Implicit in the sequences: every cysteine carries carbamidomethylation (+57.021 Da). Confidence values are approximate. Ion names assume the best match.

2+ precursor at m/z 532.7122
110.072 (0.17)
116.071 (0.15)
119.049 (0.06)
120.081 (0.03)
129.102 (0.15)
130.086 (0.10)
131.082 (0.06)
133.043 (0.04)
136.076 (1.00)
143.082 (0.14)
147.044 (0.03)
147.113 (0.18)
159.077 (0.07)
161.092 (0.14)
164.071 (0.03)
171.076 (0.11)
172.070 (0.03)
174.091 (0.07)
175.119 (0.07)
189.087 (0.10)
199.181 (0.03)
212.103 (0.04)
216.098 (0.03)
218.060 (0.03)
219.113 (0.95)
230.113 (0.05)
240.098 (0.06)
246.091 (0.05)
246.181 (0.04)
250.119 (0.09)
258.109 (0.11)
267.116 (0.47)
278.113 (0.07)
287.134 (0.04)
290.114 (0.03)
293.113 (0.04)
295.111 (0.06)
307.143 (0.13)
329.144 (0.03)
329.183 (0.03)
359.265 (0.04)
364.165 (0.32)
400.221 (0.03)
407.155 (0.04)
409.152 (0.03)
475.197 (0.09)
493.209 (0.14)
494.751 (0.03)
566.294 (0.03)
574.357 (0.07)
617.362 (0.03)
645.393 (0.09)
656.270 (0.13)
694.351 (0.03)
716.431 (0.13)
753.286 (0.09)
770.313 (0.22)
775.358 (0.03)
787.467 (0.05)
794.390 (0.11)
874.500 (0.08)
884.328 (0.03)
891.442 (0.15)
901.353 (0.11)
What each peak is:
y1 +K 147.113
y2 +C 307.143
y3 +G 364.165
y4 +E 493.209
y5 +Y 656.270
y6 +N 770.313
y7 +M 901.353
b2 +YM 295.111
b3 +N 409.152
y1-H2O 129.102
y1-NH3 130.086
y2-NH3 290.114
y4-H2O 475.197
y6-NH3 753.286
y7-NH3 884.328
a2 267.116
internal-GC 218.060
internal-MN 246.091
internal-NY-CO 250.119
internal-NY 278.113
internal-YE 293.113
internal-NYE 407.155
immonium C(cam) 133.043
immonium Y 136.076
Match: YMNYEGCK
Est. probability: 99%
Mods: only the fixed ones
Calculated mass: 1063.4103 Da
Precursor error: -0.4 ppm
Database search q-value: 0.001
From protein: Deoxyribodipyrimidine photo-lyase (LOC118282024, A0A9R0ETD8)
Position in protein: 534-541
Precursor neutral mass: 1063.410 Da
Stretches of unproven order: none

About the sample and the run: Organisms in this study: Spodoptera frugiperda and Trichoplusia ni. The sample: strain: Sf21; material: cells; extract: tryptic peptides, high pH reversed-phase prefractionated; method: MaxQuant Andromeda peak list, HCD FTMS. Digestion of the proteins employed trypsin. Where isotope peaks gave a fragment's charge, it was converted to its singly charged m/z.